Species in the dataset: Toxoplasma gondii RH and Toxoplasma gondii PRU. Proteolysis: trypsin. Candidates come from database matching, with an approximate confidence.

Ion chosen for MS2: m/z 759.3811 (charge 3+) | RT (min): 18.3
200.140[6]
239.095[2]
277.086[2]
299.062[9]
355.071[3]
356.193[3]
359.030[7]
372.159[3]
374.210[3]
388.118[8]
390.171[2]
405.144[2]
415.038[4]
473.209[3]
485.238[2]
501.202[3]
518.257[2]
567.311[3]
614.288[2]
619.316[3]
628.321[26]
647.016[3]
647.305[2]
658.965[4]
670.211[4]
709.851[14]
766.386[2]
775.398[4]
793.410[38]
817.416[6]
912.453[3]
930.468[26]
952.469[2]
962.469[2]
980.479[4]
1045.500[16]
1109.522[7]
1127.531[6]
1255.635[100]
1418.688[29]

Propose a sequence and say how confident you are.
NLQEM[Oxidation]ILYPIDHPEKYEK
Probability correct: 0.99

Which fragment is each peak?
200.140  a2
277.086  int(EM[Oxidation])
356.193  b3
372.159  int(EM[Oxidation]I-H2O)
374.210  int(M[Oxidation]IL)
390.171  int(EM[Oxidation]I)
405.144  int(QEM[Oxidation])
485.238  b4
518.257  int(PEKY)
567.311  y4
619.316  y10-H2O^2+
628.321  y10^2+
647.305  int(PEKYE)
709.851  y11^2+
766.386  y12^2+
775.398  y6-H2O
793.410  y6
912.453  y7-H2O
930.468  y7
952.469  y15-NH3^2+
1045.500  y8
1255.635  y10
1418.688  y11

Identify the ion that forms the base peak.
The peak at m/z 1255.635 comes from y10, that is, the last 10 residues (PIDHPEKYEK), charge 1+.

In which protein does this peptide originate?
Cell division protein CDC48CY (TGVEG_273090, B9PFU8, Toxoplasma gondii), residues 494 to 511; number of other genes with the same peptide: 1.